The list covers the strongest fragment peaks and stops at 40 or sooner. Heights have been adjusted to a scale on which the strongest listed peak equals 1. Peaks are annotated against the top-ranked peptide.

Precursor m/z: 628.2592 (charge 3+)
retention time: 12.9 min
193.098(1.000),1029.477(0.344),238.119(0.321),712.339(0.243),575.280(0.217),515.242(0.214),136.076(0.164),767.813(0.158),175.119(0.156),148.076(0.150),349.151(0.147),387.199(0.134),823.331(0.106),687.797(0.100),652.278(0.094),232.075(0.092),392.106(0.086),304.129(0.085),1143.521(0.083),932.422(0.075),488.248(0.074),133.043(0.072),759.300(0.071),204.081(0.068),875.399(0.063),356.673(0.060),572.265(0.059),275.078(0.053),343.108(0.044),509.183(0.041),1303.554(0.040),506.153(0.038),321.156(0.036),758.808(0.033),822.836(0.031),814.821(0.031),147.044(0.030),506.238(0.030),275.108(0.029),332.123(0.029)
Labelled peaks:
ion	m/z
Imm-C(cam)	133.043
Imm-Y	136.076
y1	175.119
a1	193.098
int C(cam)A-CO	204.081
int C(cam)A	232.075
a2	321.156
b2-NH3	332.123
b2	349.151
y6++	356.673
y3	387.199
int C(cam)AC(cam)	392.106
y4	488.248
int C(cam)AC(cam)N	506.153
y9-H2O++	506.238
b3	509.183
y9++	515.242
y10++	572.265
y5	575.280
y11++	652.278
y12++	687.797
y6	712.339
y13-H2O++	758.808
y13-NH3++	759.300
y13++	767.813
y14-H2O++	822.836
y14-NH3++	823.331
y7	875.399
y8	932.422
y9	1029.477
y10	1143.521
y11	1303.554
Putative peptide: (cam)-YQC(cam)AC(cam)NPGYHSTPDR (tentative)
Precursor neutral mass: 1881.756 Da

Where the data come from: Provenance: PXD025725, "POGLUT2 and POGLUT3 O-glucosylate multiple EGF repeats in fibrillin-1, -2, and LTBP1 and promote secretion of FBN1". Sampled organism(s): Homo sapiens. Experimental condition: strain: HEK293T; material: recombinant protein purified from conditioned medium; genotype: wild type; protein: FBN1 N-terminal fragment. Peptides were produced with trypsin as the protease. Data were collected with HCD fragmentation on Q Exactive.